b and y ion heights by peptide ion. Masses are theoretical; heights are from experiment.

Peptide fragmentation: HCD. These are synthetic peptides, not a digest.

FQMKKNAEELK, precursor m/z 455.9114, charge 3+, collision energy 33
BEGIN PEAKS
[147.113, 100] [y1+],
[260.197, 96] [y2+],
[276.134, 57] [b2+],
[389.239, 20] [y3+],
[416.232, 15] [y7++],
[480.280, 46] [y8++],
[518.282, 22] [y4+],
[535.270, 3] [b4+],
[545.800, 71] [y9++],
[553.769, 6] [b9++],
[589.319, 41] [y5+],
[609.829, 17] [y10++],
[703.362, 67] [y6+],
[831.457, 85] [y7+],
[959.552, 21] [y8+]
END PEAKS

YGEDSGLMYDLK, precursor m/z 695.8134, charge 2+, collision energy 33
BEGIN PEAKS
[147.113, 28] [y1+],
[221.092, 100] [b2+],
[260.197, 57] [y2+],
[350.135, 25] [b3+],
[375.224, 36] [y3+],
[465.162, 20] [b4+],
[538.287, 49] [y4+],
[552.194, 4] [b5+],
[609.215, 2] [b6+],
[614.282, 2] [y11++],
[669.328, 60] [y5+],
[722.299, 4] [b7+],
[782.412, 17] [y6+],
[839.433, 54] [y7+],
[853.340, 4] [b8+],
[926.465, 59] [y8+],
[1041.492, 60] [y9+],
[1131.430, 2] [b10+],
[1170.535, 24] [y10+],
[1227.556, 70] [y11+]
END PEAKS

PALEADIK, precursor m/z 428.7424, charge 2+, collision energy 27
BEGIN PEAKS
[147.113, 45] [y1+],
[169.097, 59] [b2+],
[260.197, 100] [y2+],
[282.181, 21] [b3+],
[375.224, 5] [y3+],
[411.224, 22] [b4+],
[446.261, 14] [y4+],
[482.261, 5] [b5+],
[575.304, 22] [y5+],
[597.288, 68] [b6+],
[688.388, 77] [y6+],
[759.425, 77] [y7+]
END PEAKS

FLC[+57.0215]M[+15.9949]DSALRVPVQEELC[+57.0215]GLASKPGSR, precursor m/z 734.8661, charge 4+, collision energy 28
BEGIN PEAKS
[175.119, 1] [y1+],
[261.160, 25] [b2+],
[316.180, 1] [y6++],
[351.698, 4] [y7++],
[408.240, 2] [y8++],
[416.225, 19] [y4+],
[421.190, 12] [b3+],
[436.751, 4] [y9++],
[516.766, 6] [y10++],
[544.320, 3] [y5+],
[555.757, 7] [b9++],
[568.226, 2] [b4+],
[573.308, 5] [y11++],
[576.630, 7] [y16+++],
[605.291, 11] [b10++],
[631.352, 12] [y6+],
[637.830, 5] [y12++],
[661.686, 8] [y18+++],
[683.253, 2] [b5+],
[699.381, 7] [y19+++],
[702.389, 16] [y7+],
[723.060, 7] [y20+++],
[752.071, 17] [y21+++],
[766.380, 8] [y14++],
[790.413, 26] [y22+++],
[815.473, 1] [y8+],
[815.914, 2] [y15++],
[831.903, 1] [b14++],
[839.425, 33] [y23+++],
[864.441, 22] [y16++],
[892.768, 100] [y24+++],
[896.424, 7] [b15++],
[913.975, 2] [y17++],
[930.463, 9] [y25+++],
[952.966, 2] [b16++],
[1032.526, 5] [y10+],
[1061.492, 3] [b18++],
[1209.575, 4] [b10+]
END PEAKS

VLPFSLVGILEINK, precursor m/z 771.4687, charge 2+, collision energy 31
BEGIN PEAKS
[147.113, 43] [y1+],
[213.160, 17] [b2+],
[261.156, 23] [y2+],
[544.313, 28] [b5+],
[616.366, 21] [y5+],
[665.392, 87] [y12++],
[786.472, 100] [y7+],
[885.540, 96] [y8+],
[1085.656, 49] [y10+],
[1232.725, 17] [y11+],
[1329.778, 26] [y12+]
END PEAKS

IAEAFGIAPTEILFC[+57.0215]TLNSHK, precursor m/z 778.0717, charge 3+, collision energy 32
BEGIN PEAKS
[147.113, 7] [y1+],
[185.128, 100] [b2+],
[284.172, 12] [y2+],
[314.171, 62] [b3+],
[371.204, 18] [y3+],
[385.208, 26] [b4+],
[430.208, 3] [y7++],
[485.247, 21] [y4+],
[503.742, 4] [y8++],
[532.277, 7] [b5+],
[560.284, 5] [y9++],
[589.298, 16] [b6+],
[598.331, 13] [y5+],
[616.826, 2] [y10++],
[681.348, 7] [y11++],
[699.378, 23] [y6+],
[702.382, 9] [b7+],
[731.872, 6] [y12++],
[773.419, 7] [b8+],
[780.398, 99] [y13++],
[815.917, 58] [y14++],
[859.409, 49] [y7+],
[872.459, 5] [y15++],
[900.969, 16] [y16++],
[974.503, 14] [y17++],
[1006.477, 80] [y8+],
[1010.022, 4] [y18++],
[1074.543, 3] [y19++],
[1100.562, 5] [b11+],
[1119.562, 60] [y9+],
[1213.646, 2] [b12+],
[1232.646, 26] [y10+],
[1361.688, 9] [y11+],
[1462.736, 9] [y12+],
[1559.789, 53] [y13+],
[1630.826, 13] [y14+],
[1633.829, 2] [b15+]
END PEAKS

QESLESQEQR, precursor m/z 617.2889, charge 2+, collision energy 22
BEGIN PEAKS
[175.119, 14] [y1+],
[258.108, 33] [b2+],
[303.178, 16] [y2+],
[345.140, 9] [b3+],
[432.220, 22] [y3+],
[445.222, 10] [y7++],
[458.225, 6] [b4+],
[488.738, 11] [y8++],
[553.260, 3] [y9++],
[560.279, 22] [y4+],
[587.267, 13] [b5+],
[647.311, 100] [y5+],
[674.299, 7] [b6+],
[776.353, 62] [y6+],
[802.358, 4] [b7+],
[889.437, 13] [y7+],
[976.469, 43] [y8+],
[1059.459, 4] [b9+],
[1105.512, 3] [y9+]
END PEAKS

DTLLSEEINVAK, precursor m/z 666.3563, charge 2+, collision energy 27
BEGIN PEAKS
[147.113, 3] [y1+],
[217.082, 16] [b2+],
[218.150, 8] [y2+],
[317.218, 3] [y3+],
[330.166, 36] [b3+],
[431.261, 9] [y4+],
[443.250, 11] [b4+],
[445.235, 1] [y8++],
[501.777, 2] [y9++],
[530.282, 3] [b5+],
[544.345, 6] [y5+],
[558.319, 3] [y10++],
[659.325, 1] [b6+],
[673.388, 11] [y6+],
[788.367, 2] [b7+],
[802.430, 20] [y7+],
[889.463, 100] [y8+],
[901.451, 1] [b8+],
[1002.547, 45] [y9+],
[1015.494, 1] [b9+],
[1114.563, 2] [b10+],
[1115.631, 8] [y10+],
[1185.600, 1] [b11+]
END PEAKS

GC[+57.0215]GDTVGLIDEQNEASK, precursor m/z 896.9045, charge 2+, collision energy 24
BEGIN PEAKS
[147.113, 3] [y1+],
[218.059, 10] [b2+],
[234.145, 8] [y2+],
[305.182, 8] [y3+],
[390.108, 19] [b4+],
[434.225, 5] [y4+],
[491.155, 14] [b5+],
[548.267, 7] [y5+],
[590.224, 26] [b6+],
[647.245, 5] [b7+],
[676.326, 16] [y6+],
[760.329, 14] [b8+],
[788.378, 4] [y15++],
[805.369, 11] [y7+],
[873.413, 13] [b9+],
[920.396, 57] [y8+],
[1033.480, 50] [y9+],
[1146.564, 16] [y10+],
[1203.585, 100] [y11+],
[1302.654, 23] [y12+],
[1403.701, 11] [y13+],
[1575.750, 8] [y15+]
END PEAKS

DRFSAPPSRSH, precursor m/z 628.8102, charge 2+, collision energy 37
BEGIN PEAKS
[156.077, 100] [y1+],
[243.109, 14] [y2+],
[272.135, 15] [b2+],
[337.666, 5] [b6++],
[506.236, 6] [b4+],
[507.759, 14] [b9++],
[551.275, 14] [b10++],
[571.297, 56] [y10++],
[577.273, 24] [b5+],
[583.295, 9] [y5+],
[674.326, 5] [b6+],
[680.347, 36] [y6+],
[751.385, 6] [y7+],
[838.417, 11] [y8+],
[858.410, 6] [b8+],
[985.485, 14] [y9+]
END PEAKS

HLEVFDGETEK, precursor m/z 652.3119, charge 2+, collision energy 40
BEGIN PEAKS
[147.113, 39] [y1+],
[251.150, 100] [b2+],
[276.155, 14] [y2+],
[377.203, 31] [y3+],
[380.193, 23] [b3+],
[479.261, 20] [b4+],
[506.246, 6] [y4+],
[563.267, 32] [y5+],
[626.330, 5] [b5+],
[678.294, 12] [y6+],
[741.357, 8] [b6+],
[798.378, 7] [b7+],
[825.362, 13] [y7+],
[924.431, 7] [y8+],
[927.421, 7] [b8+],
[1053.474, 11] [y9+],
[1166.558, 5] [y10+]
END PEAKS